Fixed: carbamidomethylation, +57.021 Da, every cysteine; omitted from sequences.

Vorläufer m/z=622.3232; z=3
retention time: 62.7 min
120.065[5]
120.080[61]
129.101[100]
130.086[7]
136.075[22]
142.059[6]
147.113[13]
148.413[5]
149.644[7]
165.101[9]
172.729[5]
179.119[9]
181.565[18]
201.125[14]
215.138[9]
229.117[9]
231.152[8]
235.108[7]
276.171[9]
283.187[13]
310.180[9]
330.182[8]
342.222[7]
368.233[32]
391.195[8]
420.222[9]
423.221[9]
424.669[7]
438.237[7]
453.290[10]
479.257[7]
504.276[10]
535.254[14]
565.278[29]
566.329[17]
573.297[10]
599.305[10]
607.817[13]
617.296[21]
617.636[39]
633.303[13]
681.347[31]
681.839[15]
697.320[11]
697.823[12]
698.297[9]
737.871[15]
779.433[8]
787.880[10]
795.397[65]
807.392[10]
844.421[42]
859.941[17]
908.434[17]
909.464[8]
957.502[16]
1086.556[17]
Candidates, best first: {"FKDIFQEIYDKQYK": 0.99}
Mods: none; Elemental formula: C89H129N19O25; Monoisotopic mass: 1863.9407 Da; Observed mass: 1863.948 Da; Residues whose order the peaks leave open: none
Peak labels: 120.080 (imm. F), 129.101 (y1-H2O+), 130.086 (y1-NH3+), 136.075 (imm. Y), 147.113 (y1+), 201.125 (DI-CO internal), 229.117 (DI internal), 276.171 (b2+), 310.180 (y2+), 391.195 (b3+), 420.222 (y3-H2O+), 438.237 (y3+), 479.257 (y7++), 504.276 (b4+), 535.254 (y8-NH3++), 566.329 (y4+), 573.297 (y13+++), 599.305 (y9-NH3++), 607.817 (y9++), 681.347 (y5+), 737.871 (y11++), 795.397 (y12++), 844.421 (y6+), 859.941 (b13++), 908.434 (b7+), 957.502 (y7+), 1086.556 (y8+)

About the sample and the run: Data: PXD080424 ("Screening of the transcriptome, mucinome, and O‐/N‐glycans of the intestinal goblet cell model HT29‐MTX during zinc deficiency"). Organism of origin: Homo sapiens. The digesting enzyme was trypsin. Mass spectrometer Orbitrap Eclipse, fragmentation HCD.